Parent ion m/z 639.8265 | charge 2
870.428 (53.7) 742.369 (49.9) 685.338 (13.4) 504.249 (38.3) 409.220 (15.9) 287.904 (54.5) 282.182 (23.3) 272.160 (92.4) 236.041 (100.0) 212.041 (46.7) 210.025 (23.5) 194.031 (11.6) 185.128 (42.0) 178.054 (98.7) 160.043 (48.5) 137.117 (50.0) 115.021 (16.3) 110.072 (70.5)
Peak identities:
| m/z | ion |
|---|---|
| 185.128 | y1 |
| 742.369 | y7 |
| 870.428 | y8 |
| 272.160 | b3 |
| 409.220 | b4 |
| 504.249 | b10²⁺ |
| 110.072 | immonium H |
Proposed peptide: ISAHQGAQVDSR(+10.01) (very strong, 99%)
Formula: C45[13C]6H85N15[15N]4O19 | Precursor mass error: +2.6 ppm | Matched intensity: 43% | Cleavages seen: 5 of 11 | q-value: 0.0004 | Neutral mass: 1277.638 Da

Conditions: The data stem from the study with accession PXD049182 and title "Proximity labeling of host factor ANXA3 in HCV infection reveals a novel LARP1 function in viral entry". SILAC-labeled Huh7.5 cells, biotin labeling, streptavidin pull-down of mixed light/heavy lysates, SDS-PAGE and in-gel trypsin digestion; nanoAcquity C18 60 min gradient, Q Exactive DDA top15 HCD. Sample details: organism: Homo sapiens; hepatitis C virus; strain: Huh7.5; material: cell lysate streptavidin pull-down; extract: biotinylated proteins, streptavidin enrichment, in-gel trypsin digest. Digestion was done with trypsin. Acquisition details: instrument Q Exactive, fragmentation HCD.